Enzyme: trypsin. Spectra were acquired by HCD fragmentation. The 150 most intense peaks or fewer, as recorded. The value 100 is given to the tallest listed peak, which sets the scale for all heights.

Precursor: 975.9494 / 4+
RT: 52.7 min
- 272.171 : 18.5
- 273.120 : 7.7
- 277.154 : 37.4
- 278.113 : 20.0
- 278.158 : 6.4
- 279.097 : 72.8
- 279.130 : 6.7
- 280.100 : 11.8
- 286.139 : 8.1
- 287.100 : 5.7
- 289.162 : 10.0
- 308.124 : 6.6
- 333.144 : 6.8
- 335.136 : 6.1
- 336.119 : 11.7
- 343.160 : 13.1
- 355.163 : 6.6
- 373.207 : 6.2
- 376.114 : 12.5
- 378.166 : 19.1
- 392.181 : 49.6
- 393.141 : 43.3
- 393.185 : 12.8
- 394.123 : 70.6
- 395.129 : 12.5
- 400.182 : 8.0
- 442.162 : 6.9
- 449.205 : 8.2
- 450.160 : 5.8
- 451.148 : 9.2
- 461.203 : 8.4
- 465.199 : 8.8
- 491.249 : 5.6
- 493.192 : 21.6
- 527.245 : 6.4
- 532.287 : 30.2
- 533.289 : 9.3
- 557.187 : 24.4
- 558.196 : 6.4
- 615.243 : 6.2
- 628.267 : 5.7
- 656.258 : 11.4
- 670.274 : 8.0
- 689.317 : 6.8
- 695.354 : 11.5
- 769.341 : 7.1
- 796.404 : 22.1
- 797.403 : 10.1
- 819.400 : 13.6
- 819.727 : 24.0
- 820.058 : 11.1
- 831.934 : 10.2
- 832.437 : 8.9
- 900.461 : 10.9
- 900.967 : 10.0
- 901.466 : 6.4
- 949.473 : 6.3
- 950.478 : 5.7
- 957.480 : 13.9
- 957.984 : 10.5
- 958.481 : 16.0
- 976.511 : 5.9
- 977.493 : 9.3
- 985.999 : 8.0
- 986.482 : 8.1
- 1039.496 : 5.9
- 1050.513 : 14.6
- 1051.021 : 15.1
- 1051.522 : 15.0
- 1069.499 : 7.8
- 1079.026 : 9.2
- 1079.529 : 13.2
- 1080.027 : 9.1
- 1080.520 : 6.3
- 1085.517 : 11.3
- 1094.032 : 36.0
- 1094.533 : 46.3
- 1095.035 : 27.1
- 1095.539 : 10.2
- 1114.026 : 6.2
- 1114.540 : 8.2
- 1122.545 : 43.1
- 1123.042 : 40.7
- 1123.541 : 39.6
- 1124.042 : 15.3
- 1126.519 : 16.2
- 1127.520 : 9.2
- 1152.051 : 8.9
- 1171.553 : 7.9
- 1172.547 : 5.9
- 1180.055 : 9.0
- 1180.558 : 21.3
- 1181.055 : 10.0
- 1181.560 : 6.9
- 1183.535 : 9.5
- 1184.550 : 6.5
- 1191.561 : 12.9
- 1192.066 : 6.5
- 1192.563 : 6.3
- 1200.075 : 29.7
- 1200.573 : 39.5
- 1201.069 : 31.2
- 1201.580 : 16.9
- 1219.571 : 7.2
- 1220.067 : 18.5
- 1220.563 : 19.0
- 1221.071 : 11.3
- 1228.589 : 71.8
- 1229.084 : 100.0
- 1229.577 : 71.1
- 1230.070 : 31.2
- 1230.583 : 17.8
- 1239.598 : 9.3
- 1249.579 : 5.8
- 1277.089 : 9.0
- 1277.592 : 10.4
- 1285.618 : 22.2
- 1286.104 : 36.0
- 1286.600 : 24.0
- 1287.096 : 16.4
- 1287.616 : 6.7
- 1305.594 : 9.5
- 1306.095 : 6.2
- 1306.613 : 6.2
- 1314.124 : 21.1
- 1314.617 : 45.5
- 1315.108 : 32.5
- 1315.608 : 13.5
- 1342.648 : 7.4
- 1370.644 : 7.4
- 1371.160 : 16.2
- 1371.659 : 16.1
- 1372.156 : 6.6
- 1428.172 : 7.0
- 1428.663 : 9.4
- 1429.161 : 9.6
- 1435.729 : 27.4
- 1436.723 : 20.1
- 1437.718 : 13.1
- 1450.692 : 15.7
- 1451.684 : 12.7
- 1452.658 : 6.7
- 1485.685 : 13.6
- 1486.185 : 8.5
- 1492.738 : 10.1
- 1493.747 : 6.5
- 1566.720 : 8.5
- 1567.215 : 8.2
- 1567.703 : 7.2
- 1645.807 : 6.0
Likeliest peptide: IYDYDVYNDLGNPDSGE(+57.02)NHARPVLGGSETYPYPR
Match confidence: uncertain, 50%
Other contenders: IYDYDVYNDLGNPDSGENH(+57.02)ARPVLGGSETYPYPR, outside chance, 10%; IYDYDVYNDLGNPD(+57.02)SGENHARPVLGGSETYPYPR, outside chance, 10%; another sequence or form, outside chance, 30%
These differ only in where the modification sits.
Neutral mass: 3899.768 Da
What each peak is (best match): y(2) = 272.171; y(4) = 532.287; y(5) = 695.354; y(6) = 796.404; y(9) = 1069.499; y(10) = 1126.519; y(11) = 1239.598; y(13) = 1435.729; y(15)(2+) = 831.934; y(16)(2+) = 900.461; y(17)(2+) = 957.480; y(18)(2+) = 1050.513; y(19)(2+) = 1079.026; y(20)(2+) = 1122.545; y(21)(2+) = 1180.055; y(22)(2+) = 1228.589; y(22)(3+) = 819.400; y(23)(2+) = 1285.618; y(24)(2+) = 1314.124; y(25)(2+) = 1370.644; y(26)(2+) = 1428.172; y(28)(2+) = 1566.720; b(2) = 277.154; b(3) = 392.181; b(5) = 670.274; b(6) = 769.341; y(15)-NH3 = 1645.807; y(20)-NH3(2+) = 1114.026; y(21)-NH3(2+) = 1171.553; y(22)-H2O(2+) = 1219.571; y(22)-NH3(2+) = 1220.067; y(23)-NH3(2+) = 1277.089; y(24)-NH3(2+) = 1305.594; internal YN = 278.113; internal YD = 279.097; internal DLG = 286.139; internal NDL = 343.160; internal YDV = 378.166; internal YND = 393.141; internal DYD = 394.123; internal NDLG = 400.182; internal YDY = 442.162; internal DYDV = 493.192; internal YDYD = 557.187; b(2)+i = 278.158; internal YD+i = 280.100; b(3)+i = 393.185; internal DYD+i = 395.129; y(4)+i = 533.289; y(6)+i = 797.403; y(15)(2+)+i = 832.437; y(16)(2+)+i = 900.967; y(16)(2+)+2i = 901.466; y(17)(2+)+i = 957.984; y(17)(2+)+2i = 958.481; y(18)(2+)+i = 1051.021; y(18)(2+)+2i = 1051.522; y(19)(2+)+i = 1079.529; y(19)(2+)+2i = 1080.027; y(19)(2+)+3i = 1080.520; y(20)(2+)+i = 1123.042; y(20)(2+)+2i = 1123.541; y(20)(2+)+3i = 1124.042; y(10)+i = 1127.520; y(21)(2+)+i = 1180.558; y(21)(2+)+2i = 1181.055; y(21)(2+)+3i = 1181.560; y(22)-NH3(2+)+i = 1220.563; y(22)-NH3(2+)+2i = 1221.071; y(22)(2+)+i = 1229.084; y(22)(2+)+2i = 1229.577; y(22)(2+)+3i = 1230.070; y(23)-NH3(2+)+i = 1277.592; y(24)-NH3(2+)+i = 1306.095; y(24)(2+)+i = 1314.617; y(24)(2+)+2i = 1315.108; y(24)(2+)+3i = 1315.608; y(26)(2+)+i = 1428.663; y(26)(2+)+2i = 1429.161; y(13)+i = 1436.723; y(13)+2i = 1437.718; y(28)(2+)+i = 1567.215; y(28)(2+)+2i = 1567.703